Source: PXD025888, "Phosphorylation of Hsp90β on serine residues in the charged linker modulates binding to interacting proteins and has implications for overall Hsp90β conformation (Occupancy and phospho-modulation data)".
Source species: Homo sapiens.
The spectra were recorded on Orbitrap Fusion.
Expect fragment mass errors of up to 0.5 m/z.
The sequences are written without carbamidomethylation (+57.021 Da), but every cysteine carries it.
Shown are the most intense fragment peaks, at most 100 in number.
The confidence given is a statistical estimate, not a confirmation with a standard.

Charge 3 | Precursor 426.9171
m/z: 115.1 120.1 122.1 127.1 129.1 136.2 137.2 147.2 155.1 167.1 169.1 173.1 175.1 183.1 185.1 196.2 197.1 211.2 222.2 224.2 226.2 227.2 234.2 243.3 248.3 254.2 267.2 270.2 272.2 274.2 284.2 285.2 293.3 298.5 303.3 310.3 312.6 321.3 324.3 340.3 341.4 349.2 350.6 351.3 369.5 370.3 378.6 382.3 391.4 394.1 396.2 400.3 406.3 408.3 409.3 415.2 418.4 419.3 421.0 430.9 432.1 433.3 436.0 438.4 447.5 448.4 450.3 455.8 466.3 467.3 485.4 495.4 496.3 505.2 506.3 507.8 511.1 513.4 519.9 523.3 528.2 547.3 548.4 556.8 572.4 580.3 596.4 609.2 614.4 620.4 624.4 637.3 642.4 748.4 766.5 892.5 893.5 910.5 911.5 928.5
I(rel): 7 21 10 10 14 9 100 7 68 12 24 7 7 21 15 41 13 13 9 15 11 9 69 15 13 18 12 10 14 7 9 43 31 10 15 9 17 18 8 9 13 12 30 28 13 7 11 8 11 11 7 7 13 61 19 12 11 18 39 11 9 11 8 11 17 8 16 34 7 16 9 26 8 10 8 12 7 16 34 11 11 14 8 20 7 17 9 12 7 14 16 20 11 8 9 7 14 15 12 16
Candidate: K[Label:13C(6)15N(2)]R[Label:13C(6)15N(4)]PLENDGPVK[Label:13C(6)15N(2)] (0.98)
Formula: C36[13C]18H93N9[15N]8O17
Calculated mass: 1277.7302 Da
Backbone bonds with an ion: 8 of 10
Protein's organism: Homo sapiens
Order not shown by the fragments: K1-P3
Ion assignments: 137.2 [y1-H2O], 155.1 [y1], 408.3 [y4], 285.2 [b2-H2O], 421.0 [precursor-H2O+++], 455.8 [b8-H2O++], 351.3 [y3], 495.4 [b4-H2O], 637.3 [y6], 409.3 [y4 M+1], 254.2 [y2], 928.5 [b8], 624.4 [b5-H2O], 513.4 [b4 or b9++], 910.5 [b8-H2O], 523.3 [y5], 642.4 [b5], 485.4 [a4], 766.5 [y7], 382.3 [b3-H2O], 400.3 [b3]